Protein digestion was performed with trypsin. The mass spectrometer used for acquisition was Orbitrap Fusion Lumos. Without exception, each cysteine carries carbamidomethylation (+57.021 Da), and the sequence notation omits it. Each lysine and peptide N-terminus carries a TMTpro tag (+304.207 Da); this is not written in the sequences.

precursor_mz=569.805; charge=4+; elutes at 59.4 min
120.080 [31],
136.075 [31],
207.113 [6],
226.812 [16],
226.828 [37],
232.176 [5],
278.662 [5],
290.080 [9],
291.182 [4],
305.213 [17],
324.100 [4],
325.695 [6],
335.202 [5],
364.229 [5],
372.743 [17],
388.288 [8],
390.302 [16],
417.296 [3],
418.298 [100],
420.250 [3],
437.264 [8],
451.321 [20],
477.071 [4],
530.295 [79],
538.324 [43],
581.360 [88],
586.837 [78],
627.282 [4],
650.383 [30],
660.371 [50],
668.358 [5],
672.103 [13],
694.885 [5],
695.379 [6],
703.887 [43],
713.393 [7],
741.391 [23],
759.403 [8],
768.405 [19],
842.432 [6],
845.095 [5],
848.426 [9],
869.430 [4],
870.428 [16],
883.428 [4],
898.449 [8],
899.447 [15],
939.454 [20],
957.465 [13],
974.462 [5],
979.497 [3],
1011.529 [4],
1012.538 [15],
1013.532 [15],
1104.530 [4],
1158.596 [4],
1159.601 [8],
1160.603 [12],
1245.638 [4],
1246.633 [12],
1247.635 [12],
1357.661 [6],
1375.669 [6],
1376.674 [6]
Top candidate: IYCESFLGEEHRK, probability 99%
Modifications: only the fixed ones; Calculated monoisotopic mass: 2275.1916 Da; Bonds covered: 10 of 12; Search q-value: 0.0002; Neutral mass: 2275.191 Da; Residues the ladder does not order: G8-E9, H11-R12
Fragment matches: 451.32 y1, 372.74 y3^2, 437.26 y4^2, 530.30 y6^2, 586.84 y7^2, 660.37 y8^2, 703.89 y9^2, 768.41 y10^2, 848.43 y11^2, 418.30 b1, 581.36 b2, 741.39 b3, 870.43 b4, 957.47 b5, 1104.53 b6, 364.23 y3-NH3^2, 694.89 y9-H2O^2, 695.38 y9-NH3^2, 759.40 y10-H2O^2, 939.45 b5-H2O, 390.30 a1, 713.39 a3, 842.43 a4, 290.08 CE internal, 324.10 YC internal, 120.08 F immonium, 136.08 Y immonium, 305.21 cleaved tag